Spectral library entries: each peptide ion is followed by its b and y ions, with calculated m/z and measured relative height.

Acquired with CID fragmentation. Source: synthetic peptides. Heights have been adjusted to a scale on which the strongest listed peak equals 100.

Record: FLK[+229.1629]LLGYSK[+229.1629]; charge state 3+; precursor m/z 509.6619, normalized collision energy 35
261.160	3	b2
309.712	7	b3++
313.689	3	y3++
366.254	34	b4++
376.276	17	y1
398.742	6	y5++
422.797	60	b5++
451.307	18	b6++
455.284	3	y6++
463.308	35	y2
532.839	16	b7++
576.355	9	b8++
618.418	21	b3
626.371	24	y3
633.913	9	y7++
683.393	100	y4
731.502	16	b4
796.477	9	y5
844.586	2	b5
901.607	1	b6

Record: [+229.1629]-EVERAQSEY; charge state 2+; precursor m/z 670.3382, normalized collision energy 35
359.213	9	b1
372.216	6	b4++
377.180	1	y6++
398.156	2	y3
407.735	3	b5++
441.701	3	y7++
458.281	8	b2
471.764	9	b6++
515.280	17	b7++
526.214	1	y4
579.801	100	b8++
587.324	14	b3
597.251	3	y5
743.425	3	b4
753.353	9	y6
814.462	3	b5
882.395	5	y7
942.521	3	b6
981.464	10	y8
1029.553	1	b7
1158.595	1	b8

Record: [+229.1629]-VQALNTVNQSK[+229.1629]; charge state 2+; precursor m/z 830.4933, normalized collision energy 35
329.239	50	b1
376.276	33	y1
457.297	63	b2
463.308	41	y2
528.334	73	b3
591.366	21	y3
641.418	57	b4
666.378	4	y10++
705.409	100	y4
755.461	51	b5
804.478	36	y5
856.509	38	b6
905.525	59	y6
955.577	30	b7
1019.568	99	y7
1069.620	24	b8
1132.652	56	y8
1197.679	20	b9
1203.689	60	y9
1284.711	13	b10
1331.748	67	y10

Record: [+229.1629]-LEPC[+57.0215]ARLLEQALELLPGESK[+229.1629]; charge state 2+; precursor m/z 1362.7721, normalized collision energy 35
463.308	9	y2
472.297	3	b2
592.350	3	y3
649.372	3	y4
720.398	2	b10++
729.380	1	b4
746.425	82	y5
755.916	1	b11++
812.458	1	b12++
828.474	4	y13++
859.509	19	y6
876.979	11	b13++
933.521	14	b14++
956.518	2	b6
963.067	1	y15++
972.593	14	y7
990.063	10	b15++
1067.101	2	b17++
1069.603	4	b7
1101.635	9	y8
1127.127	30	y18++
1131.622	6	b18++
1175.138	2	b19++
1182.687	5	b8
1191.649	7	y19++
1214.719	10	y9
1285.756	8	y10
1311.729	21	b9
1413.815	8	y11
1439.788	5	b10
1510.825	7	b11
1542.858	4	y12
1623.909	13	b12
1655.942	2	y13
1752.952	26	b13
1769.026	2	y14
1866.036	25	b14
1925.127	1	y15
1979.120	100	b15
1996.164	1	y16

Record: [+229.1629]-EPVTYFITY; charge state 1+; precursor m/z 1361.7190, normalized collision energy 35
456.266	3	b2
555.334	15	b3
656.382	21	b4
819.445	52	b5
966.513	100	b6
1003.513	13	y8
1079.597	96	b7
1180.645	68	b8

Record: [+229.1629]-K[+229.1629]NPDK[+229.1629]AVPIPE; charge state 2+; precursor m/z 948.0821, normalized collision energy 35
455.250	1	y4
587.428	4	b1
635.908	8	b5++
671.427	30	b6++
701.471	4	b2
720.961	100	b7++
769.487	19	b8++
826.029	76	b9++
874.556	5	b10++
913.551	23	b4
982.613	11	y7
1194.693	2	y9
1270.809	1	b5
1308.736	3	y10
1341.846	3	b6
1440.914	15	b7
1651.051	1	b9